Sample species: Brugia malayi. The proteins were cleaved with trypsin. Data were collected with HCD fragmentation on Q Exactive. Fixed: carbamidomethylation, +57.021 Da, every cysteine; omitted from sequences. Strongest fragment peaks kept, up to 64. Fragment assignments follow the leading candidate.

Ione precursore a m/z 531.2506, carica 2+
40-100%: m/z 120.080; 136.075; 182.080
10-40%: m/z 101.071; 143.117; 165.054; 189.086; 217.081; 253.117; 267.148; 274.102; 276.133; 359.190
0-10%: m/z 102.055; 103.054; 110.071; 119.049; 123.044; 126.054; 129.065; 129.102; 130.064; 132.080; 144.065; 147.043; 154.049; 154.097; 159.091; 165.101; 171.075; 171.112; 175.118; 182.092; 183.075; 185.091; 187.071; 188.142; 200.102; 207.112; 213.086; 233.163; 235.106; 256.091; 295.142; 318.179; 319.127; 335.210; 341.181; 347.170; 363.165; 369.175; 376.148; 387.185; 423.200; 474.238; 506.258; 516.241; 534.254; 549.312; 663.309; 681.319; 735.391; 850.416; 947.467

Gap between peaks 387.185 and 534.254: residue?
A residue mass of 147.068, that of phenylalanine (F), matches the observed gap of 147.069.

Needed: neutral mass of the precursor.
Mass (neutral) 1060.487 Da, computed as (m/z − 1.00728) × 2.

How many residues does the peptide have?
The peptide is 9 residues long.

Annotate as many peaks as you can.
immonium Q = 101.071, immonium E = 102.055, immonium F = 120.080, immonium Y = 136.075, int(GI-CO) = 143.117, int(GI) = 171.112, y1+ = 182.080, int(EG) = 187.071, a2+ = 189.086, int(QA) = 200.102, b2+ = 217.081, y2-H2O+ = 235.106, y2+ = 253.117, b3-H2O+ = 256.091, int(FF-CO) = 267.148, b3+ = 274.102, int(FQ) = 276.133, int(FF) = 295.142, int(GIF) = 318.179, int(FQA) = 347.170, a4+ = 359.190, y3-H2O+ = 363.165, b4-H2O+ = 369.175, b4+ = 387.185, int(FFQ) = 423.200, a5+ = 506.258, b5-H2O+ = 516.241, b5+ = 534.254, b6-H2O+ = 663.309, b6+ = 681.319

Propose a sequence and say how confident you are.
SEGIFFQAY (0.99)

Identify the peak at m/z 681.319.
m/z 681.319 is assigned as b6+, that is, the first 6 residues (SEGIFF), charge 1+.

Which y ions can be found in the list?
y1 and y2.

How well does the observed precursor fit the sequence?
Expected m/z 531.2506; deviation +0.1 ppm.